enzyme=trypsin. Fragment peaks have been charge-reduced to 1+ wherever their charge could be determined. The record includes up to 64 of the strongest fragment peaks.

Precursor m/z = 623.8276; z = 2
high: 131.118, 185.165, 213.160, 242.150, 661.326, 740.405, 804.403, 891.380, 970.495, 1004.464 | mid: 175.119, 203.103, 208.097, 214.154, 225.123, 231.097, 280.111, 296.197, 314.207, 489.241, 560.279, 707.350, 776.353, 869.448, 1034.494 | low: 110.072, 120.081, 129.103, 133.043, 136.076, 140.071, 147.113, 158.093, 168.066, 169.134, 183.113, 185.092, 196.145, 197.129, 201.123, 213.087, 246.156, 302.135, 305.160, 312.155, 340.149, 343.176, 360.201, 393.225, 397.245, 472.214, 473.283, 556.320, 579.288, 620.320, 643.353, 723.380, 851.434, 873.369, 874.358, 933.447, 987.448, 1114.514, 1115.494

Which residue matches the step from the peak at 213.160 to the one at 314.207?
The gap comes to 101.047. The residue that fits is threonine (T), residue mass 101.048.

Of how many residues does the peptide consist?
11 residues in total.

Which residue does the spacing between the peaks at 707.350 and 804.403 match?
Difference 97.053, in line with proline (P) (residue mass 97.053).

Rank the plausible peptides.
#1 LVTEPSM[+15.9949]INAR: 0.99

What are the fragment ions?
158.09 (y1-NH3), 175.12 (y1), 185.17 (a2), 213.16 (b2), 246.16 (y2), 296.20 (b3-H2O), 314.21 (b3), 343.18 (y3-NH3), 360.20 (y3), 473.28 (y4), 556.32 (y5-CH4SO), 620.32 (y5), 643.35 (y6-CH4SO), 707.35 (y6), 740.41 (y7-CH4SO), 804.40 (y7), 869.45 (b8-H2O), 933.45 (y8), 970.50 (y9-CH4SO), 1034.49 (y9)

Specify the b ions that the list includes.
b2 and b3.

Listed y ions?
y1, y2, y3, y4, y5, y6, y7, y8 and y9.

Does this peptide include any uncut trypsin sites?
None present.